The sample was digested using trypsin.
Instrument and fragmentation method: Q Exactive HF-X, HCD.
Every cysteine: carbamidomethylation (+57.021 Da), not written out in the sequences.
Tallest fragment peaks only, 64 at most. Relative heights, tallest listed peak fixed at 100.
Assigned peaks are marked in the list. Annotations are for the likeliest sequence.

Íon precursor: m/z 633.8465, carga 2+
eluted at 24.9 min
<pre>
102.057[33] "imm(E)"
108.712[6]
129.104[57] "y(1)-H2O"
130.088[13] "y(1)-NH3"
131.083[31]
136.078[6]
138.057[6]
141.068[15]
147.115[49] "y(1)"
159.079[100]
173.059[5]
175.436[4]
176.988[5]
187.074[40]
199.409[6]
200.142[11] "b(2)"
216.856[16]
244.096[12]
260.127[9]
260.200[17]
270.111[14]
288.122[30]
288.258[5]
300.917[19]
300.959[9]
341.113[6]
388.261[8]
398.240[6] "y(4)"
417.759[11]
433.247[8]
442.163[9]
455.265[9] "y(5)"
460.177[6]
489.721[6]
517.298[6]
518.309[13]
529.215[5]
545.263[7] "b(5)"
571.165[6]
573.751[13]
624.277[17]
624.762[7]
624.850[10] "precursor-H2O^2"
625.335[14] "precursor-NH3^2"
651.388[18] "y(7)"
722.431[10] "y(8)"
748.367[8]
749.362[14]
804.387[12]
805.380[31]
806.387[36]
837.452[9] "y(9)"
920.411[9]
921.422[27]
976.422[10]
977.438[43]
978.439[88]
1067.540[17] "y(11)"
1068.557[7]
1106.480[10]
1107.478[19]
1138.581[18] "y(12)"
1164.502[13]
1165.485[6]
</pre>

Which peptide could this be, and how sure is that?
KATEDAPVGPGPK (confident)

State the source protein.
Dipeptidase PepV (pepV, A0AAW9K5N3, Carnobacterium maltaromaticum), residues 34 to 46.

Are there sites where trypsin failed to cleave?
Uncut after K1; total 1.